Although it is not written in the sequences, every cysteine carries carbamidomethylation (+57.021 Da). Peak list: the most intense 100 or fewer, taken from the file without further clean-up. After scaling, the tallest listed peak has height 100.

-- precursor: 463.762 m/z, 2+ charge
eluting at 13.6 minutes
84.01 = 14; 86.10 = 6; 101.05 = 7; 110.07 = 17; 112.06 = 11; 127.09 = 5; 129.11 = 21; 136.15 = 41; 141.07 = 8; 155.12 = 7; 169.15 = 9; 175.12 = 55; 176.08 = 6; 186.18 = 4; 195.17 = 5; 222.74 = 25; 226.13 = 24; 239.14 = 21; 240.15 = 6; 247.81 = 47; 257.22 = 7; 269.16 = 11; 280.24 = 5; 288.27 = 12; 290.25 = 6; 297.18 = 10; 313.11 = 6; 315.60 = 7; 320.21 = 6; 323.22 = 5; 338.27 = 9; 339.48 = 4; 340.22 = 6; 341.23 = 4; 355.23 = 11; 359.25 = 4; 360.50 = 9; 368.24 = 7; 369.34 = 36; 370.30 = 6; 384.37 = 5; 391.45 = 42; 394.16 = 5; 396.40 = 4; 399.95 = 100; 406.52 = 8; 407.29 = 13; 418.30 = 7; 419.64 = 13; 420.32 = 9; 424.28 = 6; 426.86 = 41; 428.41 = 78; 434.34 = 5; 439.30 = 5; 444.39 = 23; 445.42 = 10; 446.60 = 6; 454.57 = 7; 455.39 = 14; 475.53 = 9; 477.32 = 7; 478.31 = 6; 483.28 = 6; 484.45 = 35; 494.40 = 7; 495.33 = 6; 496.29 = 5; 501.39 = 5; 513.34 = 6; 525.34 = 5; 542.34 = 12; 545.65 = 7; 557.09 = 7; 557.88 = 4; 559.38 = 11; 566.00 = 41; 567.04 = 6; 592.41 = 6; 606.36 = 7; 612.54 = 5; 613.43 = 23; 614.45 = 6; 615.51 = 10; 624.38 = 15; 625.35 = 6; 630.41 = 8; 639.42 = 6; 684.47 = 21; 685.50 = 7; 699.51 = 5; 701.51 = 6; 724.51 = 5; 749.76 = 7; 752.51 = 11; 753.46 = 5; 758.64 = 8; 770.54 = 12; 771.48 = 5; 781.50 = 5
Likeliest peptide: AGPAADLRR
Probability correct: 0.98
Elemental formula: C38H67N15O12
Share of listed intensity explained: 35%
Bond coverage: 7 of 8
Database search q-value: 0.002
Protein: Small nuclear ribonucleoprotein G (TGME49_314790, A0A125YU70)
Protein positions: 8-16
Measured neutral mass: 925.509 Da
Peak annotations: 86.10 (imm(L/I)), 101.05 (a(2)), 129.11 (b(2)), 175.12 (y(1)), 226.13 (b(3)), 297.18 (b(4)), 368.24 (b(5)), 399.95 (y(7)(2+)), 428.41 (y(8)(2+)), 444.39 (y(3)), 483.28 (b(6)), 542.34 (y(4)-17), 559.38 (y(4)), 613.43 (y(5)-17), 614.45 (y(5)-17 iso1), 630.41 (y(5)), 684.47 (y(6)-17), 685.50 (y(6)-17 iso1), 701.51 (y(6)), 752.51 (b(8)), 753.46 (b(8) iso1), 781.50 (y(7)-17)

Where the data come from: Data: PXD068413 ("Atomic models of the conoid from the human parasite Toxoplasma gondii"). The specimen is from Toxoplasma gondii. Proteolysis: trypsin. Acquired on Orbitrap Eclipse. Fragments were measured at unit resolution, so match them within 0.5 m/z.